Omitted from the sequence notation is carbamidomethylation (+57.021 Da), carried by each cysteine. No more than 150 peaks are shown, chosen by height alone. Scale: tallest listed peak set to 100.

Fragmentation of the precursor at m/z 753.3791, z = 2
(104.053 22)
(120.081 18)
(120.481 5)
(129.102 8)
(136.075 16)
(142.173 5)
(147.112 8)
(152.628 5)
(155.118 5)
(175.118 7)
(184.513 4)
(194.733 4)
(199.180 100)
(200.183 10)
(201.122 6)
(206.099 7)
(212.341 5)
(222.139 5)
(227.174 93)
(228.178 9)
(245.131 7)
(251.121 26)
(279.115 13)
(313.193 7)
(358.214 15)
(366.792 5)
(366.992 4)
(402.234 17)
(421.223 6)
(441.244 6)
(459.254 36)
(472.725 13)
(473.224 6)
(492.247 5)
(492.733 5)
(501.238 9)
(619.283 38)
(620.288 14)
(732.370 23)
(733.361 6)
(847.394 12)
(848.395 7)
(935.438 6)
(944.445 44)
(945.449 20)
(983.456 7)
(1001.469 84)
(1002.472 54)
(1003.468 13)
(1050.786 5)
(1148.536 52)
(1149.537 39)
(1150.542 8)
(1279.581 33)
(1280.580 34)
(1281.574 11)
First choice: LIMFGPDICGPGTK (prob. 0.99)
Modifications: only the fixed ones; Chemical formula: C67H108N16O19S2; Calculated monoisotopic mass: 1504.7418 Da; Intensity explained: 88%; Source protein: Calreticulin (LOC116307343, A0A6P8J0L6); Observed mass: 1504.744 Da; Order not fixed by the main ion series: P11-T13
Annotation: 104.053 imm. M | 120.081 imm. F | 129.102 y1-H2O+ | 147.112 y1+ | 199.180 a2+ | 200.183 a2+ iso1 | 227.174 b2+ | 228.178 b2+ iso1 | 245.131 internal IM | 251.121 internal MF-CO | 279.115 internal MF | 358.214 b3+ | 402.234 y4+ | 441.244 y5-H2O+ | 459.254 y5+ | 472.725 y9++ | 473.224 y9++ iso1 | 501.238 y10++ | 619.283 y6+ | 620.288 y6+ iso1 | 732.370 y7+ | 847.394 y8+ | 848.395 y8+ iso1 | 944.445 y9+ | 945.449 y9+ iso1 | 983.456 y10-H2O+ | 1001.469 y10+ | 1002.472 y10+ iso1 | 1003.468 y10+ iso2 | 1148.536 y11+ | 1149.537 y11+ iso1 | 1150.542 y11+ iso2 | 1279.581 y12+ | 1280.580 y12+ iso1 | 1281.574 y12+ iso2

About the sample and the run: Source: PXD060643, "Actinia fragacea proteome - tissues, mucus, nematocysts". Taxonomy: Actinia fragacea. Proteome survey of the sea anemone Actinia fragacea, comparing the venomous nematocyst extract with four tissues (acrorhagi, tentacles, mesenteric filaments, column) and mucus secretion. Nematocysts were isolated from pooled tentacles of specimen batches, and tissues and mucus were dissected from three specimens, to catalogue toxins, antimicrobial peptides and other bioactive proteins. Sample conditions: extract: SDT buffer protein extract, trypsin digest. Peptides were generated by digestion with trypsin. Spectra were acquired on Q Exactive HF.